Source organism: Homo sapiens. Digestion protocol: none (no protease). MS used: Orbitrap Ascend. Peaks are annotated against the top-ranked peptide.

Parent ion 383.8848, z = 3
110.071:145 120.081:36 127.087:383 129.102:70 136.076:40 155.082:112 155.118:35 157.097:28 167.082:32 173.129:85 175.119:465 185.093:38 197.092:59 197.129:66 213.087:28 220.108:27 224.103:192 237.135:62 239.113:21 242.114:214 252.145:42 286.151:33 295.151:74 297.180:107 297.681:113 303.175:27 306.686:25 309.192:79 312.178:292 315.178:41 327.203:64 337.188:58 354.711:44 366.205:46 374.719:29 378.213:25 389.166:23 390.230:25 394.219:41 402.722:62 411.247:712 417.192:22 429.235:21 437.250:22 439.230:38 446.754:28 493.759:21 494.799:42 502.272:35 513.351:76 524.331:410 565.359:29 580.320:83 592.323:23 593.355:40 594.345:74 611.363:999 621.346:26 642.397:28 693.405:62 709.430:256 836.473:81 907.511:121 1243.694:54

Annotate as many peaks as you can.
  175.119 y1
  411.247 y3
  524.331 y4
  611.363 y5
  354.711 y6++
  155.082 b2
  242.114 b3
  394.219 y3-NH3
  593.355 y5-H2O
  297.180 y5-H2O++
  224.103 b3-H2O
  127.087 a2
  378.213 parent-NH3+++
  157.097 int(PS-CO)
  167.082 int(PS-H2O)
  185.093 int(PS)
  237.135 int(HV)
  437.250 int(SLHV)
  110.071 immonium H

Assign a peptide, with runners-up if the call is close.
* PGSSLPSLHVR [90%]
* PGSSLPSLVHR [10%]

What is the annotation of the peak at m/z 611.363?
The peak at m/z 611.363 belongs to y5, i.e. the last 5 residues (SLHVR), charge 1+.